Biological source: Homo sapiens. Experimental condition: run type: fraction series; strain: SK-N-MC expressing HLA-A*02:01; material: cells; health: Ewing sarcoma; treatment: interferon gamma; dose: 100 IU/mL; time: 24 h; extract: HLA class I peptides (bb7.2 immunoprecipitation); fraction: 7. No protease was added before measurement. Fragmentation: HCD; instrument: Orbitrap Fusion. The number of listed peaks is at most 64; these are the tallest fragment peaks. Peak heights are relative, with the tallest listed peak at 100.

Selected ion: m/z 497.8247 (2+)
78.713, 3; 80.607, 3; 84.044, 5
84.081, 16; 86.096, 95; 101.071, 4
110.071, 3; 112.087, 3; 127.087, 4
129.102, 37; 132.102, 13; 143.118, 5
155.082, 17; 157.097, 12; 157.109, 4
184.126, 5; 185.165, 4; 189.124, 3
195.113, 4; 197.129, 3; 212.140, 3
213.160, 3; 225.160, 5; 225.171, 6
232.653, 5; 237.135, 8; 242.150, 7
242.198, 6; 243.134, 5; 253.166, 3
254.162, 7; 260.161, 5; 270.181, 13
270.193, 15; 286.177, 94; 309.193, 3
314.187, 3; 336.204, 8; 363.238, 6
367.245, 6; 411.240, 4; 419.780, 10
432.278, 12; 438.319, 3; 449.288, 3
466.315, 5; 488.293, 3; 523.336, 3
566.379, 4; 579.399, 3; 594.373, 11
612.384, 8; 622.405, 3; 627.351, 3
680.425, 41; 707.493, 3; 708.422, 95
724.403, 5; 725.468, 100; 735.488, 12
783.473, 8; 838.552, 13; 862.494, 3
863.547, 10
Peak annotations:
| m/z | ion |
|---|---|
| 132.10 | y1 +L |
| 260.16 | y2 +Q |
| 725.47 | y6 |
| 363.24 | y6++ |
| 838.55 | y7 +I |
| 419.78 | y7++ |
| 157.10 | b2 +GV |
| 270.18 | b3 +I |
| 523.34 | b5 +PR |
| 622.41 | b6 +V |
| 735.49 | b7 +I |
| 863.55 | b8 +Q |
| 432.28 | b8++ |
| 242.15 | y2-H2O |
| 243.13 | y2-NH3 |
| 253.17 | b5-H2O++ |
| 129.10 | a2 |
| 707.49 | a7 |
| 185.17 | internal VI-CO |
| 213.16 | internal VI |
| 254.16 | internal PR |
| 466.32 | internal VIPR |
| 594.37 | internal PRVIQ |
| 84.04 | imm. Q-NH3 |
| 86.10 | imm. L/I |
| 101.07 | imm. Q |
| 112.09 | imm. R-NH3 |
Possible identities:
  GVIPRVIQL, probability 98%
Calculated mass: 993.6335 Da
Intensity explained: 50%
Bond coverage: 6 of 8
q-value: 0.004
Taxon: Homo sapiens
Neutral mass: 993.635 Da
Another precursor seems to contribute: RLPPPFPGL/2 at m/z 497.30, with y2 189.12, b2 270.19, y3 286.18, b3 367.25, y6 627.35, b6 708.42, y7 724.40, b8 862.49